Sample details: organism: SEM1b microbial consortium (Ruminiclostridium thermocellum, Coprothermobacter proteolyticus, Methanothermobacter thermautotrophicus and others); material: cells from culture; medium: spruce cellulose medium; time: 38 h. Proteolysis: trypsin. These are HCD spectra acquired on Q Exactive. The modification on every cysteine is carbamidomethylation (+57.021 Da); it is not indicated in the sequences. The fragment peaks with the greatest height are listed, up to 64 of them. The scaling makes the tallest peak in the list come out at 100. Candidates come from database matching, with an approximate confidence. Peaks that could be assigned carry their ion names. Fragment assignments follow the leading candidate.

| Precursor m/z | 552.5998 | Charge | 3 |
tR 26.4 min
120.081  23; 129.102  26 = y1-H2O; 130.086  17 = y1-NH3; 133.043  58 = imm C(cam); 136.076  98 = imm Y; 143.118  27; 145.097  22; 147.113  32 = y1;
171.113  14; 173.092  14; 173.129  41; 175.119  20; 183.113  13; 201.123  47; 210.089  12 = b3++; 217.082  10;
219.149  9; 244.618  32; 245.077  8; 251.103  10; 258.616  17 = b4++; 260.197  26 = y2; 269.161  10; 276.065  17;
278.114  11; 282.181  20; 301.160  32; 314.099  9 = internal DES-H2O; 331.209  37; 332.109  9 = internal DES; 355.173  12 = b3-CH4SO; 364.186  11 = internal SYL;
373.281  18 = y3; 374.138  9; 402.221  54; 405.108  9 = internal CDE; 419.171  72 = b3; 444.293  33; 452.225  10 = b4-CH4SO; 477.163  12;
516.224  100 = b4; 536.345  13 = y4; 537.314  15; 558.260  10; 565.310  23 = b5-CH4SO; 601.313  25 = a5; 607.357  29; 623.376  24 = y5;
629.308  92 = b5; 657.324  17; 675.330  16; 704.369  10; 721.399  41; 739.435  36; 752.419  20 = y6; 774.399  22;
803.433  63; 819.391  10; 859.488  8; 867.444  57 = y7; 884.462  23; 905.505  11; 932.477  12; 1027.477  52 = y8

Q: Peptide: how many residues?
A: Length: 13 residues.

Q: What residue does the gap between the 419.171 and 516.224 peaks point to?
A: Spacing 97.053 -> proline (P), residue mass 97.053.

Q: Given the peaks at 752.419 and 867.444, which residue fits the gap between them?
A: The gap comes to 115.025. The residue that fits is aspartate (D), residue mass 115.027.

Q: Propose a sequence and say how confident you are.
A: M[+15.9949]RDPLCDESYLLK (99%)

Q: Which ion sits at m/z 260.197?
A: The ion y2 gives the peak at m/z 260.197; it corresponds to the last 2 residues (LK), charge 1+.

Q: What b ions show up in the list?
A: b3, b4 and b5.